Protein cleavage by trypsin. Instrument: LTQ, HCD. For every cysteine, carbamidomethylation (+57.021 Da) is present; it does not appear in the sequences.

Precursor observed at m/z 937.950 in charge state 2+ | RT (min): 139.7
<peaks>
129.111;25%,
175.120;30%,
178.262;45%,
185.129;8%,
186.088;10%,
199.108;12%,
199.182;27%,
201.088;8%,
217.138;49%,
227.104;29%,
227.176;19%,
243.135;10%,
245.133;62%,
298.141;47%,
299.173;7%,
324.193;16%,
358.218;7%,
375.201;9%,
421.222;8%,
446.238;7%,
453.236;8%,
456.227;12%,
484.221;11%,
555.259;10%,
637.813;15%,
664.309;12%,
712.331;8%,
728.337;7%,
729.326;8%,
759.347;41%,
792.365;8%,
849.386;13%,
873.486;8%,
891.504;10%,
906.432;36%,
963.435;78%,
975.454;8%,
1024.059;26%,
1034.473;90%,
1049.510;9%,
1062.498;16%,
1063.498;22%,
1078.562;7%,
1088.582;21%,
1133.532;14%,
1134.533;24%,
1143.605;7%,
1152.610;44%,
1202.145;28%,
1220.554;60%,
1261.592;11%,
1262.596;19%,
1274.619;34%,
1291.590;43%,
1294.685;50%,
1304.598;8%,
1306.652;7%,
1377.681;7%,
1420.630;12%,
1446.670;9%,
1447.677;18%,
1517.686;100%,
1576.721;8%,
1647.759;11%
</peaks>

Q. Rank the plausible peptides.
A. MLIPEAWAGNQSMAAER
Reliability: 99%

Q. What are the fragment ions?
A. y1 175.120, internal-PE-CO 199.108, internal-LI-CO 199.182, internal-EA 201.088, a2 217.138, internal-PE 227.104, internal-LI 227.176, b2 245.133, internal-PEA 298.141, b3 358.218, y3 375.201, y4 446.238, internal-PEAW 484.221, internal-PEAWA 555.259, y6 664.309, y14++ 759.347, y7 792.365, y9 963.435, y10 1034.473, y11 1220.554, y12 1291.590, y13 1420.630, y14 1517.686

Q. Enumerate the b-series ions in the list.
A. b2 and b3.

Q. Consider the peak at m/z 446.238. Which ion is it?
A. The identity of the m/z 446.238 peak is y4: the last 4 residues (AAER), charge 1+.

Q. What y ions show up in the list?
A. y1, y3, y4, y6, y7, y9, y10, y11, y12, y13 and y14.

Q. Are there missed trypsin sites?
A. Zero.